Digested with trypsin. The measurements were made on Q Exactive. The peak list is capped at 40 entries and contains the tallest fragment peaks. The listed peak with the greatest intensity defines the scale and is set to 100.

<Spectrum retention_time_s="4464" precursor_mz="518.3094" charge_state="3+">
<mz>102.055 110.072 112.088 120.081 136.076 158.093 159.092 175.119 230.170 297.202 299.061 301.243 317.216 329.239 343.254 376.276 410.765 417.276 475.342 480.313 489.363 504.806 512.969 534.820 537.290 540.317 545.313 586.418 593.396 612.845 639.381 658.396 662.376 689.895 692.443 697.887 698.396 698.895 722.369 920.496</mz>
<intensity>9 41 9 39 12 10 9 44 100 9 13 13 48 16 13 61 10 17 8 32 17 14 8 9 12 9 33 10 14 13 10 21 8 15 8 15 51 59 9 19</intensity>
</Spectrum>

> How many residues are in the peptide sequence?
9 amino acid residues.

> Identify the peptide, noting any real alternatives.
(+229.16)-VSELFDK(+229.16)TR [almost certain]

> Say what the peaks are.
{"immonium E": 102.055, "immonium R-NH3": 112.088, "immonium F": 120.081, "y(1)-NH3": 158.093, "y(1)": 175.119, "whole tag": 230.170, "a(1)": 301.243, "y(3)++": 317.216, "b(1)": 329.239, "y(6)++": 504.806, "b(3)": 545.313, "y(8)++": 612.845, "b(7)++": 639.381, "b(4)": 658.396, "b(6)": 920.496}

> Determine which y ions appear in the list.
y1, y3, y6 and y8.

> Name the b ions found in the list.
b1, b3, b4, b6 and b7.